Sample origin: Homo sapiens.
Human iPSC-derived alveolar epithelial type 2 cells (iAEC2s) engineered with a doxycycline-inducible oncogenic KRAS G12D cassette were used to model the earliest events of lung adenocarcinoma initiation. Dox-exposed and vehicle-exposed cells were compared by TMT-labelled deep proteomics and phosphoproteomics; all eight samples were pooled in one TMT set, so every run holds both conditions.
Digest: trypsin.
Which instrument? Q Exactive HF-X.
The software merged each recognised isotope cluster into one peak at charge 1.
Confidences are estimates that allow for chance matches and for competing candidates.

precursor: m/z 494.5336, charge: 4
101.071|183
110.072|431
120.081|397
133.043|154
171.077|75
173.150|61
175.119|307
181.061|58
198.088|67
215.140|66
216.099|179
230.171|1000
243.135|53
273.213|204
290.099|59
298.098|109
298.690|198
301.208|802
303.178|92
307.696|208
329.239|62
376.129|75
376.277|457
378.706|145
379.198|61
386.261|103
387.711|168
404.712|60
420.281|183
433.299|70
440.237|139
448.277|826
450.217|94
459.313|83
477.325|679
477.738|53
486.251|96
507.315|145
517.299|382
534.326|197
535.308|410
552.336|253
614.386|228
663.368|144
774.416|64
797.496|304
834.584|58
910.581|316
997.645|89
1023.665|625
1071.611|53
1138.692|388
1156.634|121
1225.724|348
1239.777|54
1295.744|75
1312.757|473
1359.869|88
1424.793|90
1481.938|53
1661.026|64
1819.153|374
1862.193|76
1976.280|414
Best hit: (tmt)-AFSQSSDLIK(tmt)HQR - 99%
Mods: a TMT 6/10/11-plex tag on the N-terminus and a TMT 6/10/11-plex tag on K10 | Mass error: +0.0 ppm | Bonds covered: 12 of 12 | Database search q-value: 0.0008 | Protein match: Zinc finger protein 768 (ZNF768, Q9H5H4) | Protein positions: 297-309
Identified fragments:
101.071: imm(Q)
110.072: imm(H)
120.081: imm(F)
175.119: y1
198.088: int. SQ-H2O
216.099: int. SQ
230.171: cleaved tag
273.213: a1
290.099: int. SSD
301.208: b1
303.178: y2
420.281: a2
440.237: y3
448.277: b2
507.315: a3
517.299: b3-H2O
535.308: b3
663.368: b4
797.496: y4
910.581: y5
1023.665: y6
1138.692: y7
1225.724: y8
1312.757: y9